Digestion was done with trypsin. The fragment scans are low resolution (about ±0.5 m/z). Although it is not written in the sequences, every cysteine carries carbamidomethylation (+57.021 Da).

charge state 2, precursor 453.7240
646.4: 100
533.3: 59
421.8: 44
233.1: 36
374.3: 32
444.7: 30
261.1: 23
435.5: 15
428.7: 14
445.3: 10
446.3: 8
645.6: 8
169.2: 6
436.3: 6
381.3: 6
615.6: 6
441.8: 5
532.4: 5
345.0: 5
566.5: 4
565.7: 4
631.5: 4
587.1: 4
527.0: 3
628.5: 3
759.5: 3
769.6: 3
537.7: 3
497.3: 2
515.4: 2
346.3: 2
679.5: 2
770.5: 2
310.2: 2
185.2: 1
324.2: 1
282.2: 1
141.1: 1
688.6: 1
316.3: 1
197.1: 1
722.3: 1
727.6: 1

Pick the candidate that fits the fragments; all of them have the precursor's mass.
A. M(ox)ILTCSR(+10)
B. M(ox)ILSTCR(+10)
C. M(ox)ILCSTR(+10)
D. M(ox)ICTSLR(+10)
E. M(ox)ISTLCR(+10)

M(ox)ILSTCR(+10), candidate B.

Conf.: 0.99
Identified fragments: [(185.2, "y1"), (233.1, "a2"), (261.1, "b2"), (374.3, "b3"), (444.7, "p-H2O(2+)"), (446.3, "y3"), (515.4, "y4-H2O"), (533.3, "y4"), (628.5, "y5-H2O"), (646.4, "y5"), (759.5, "y6")]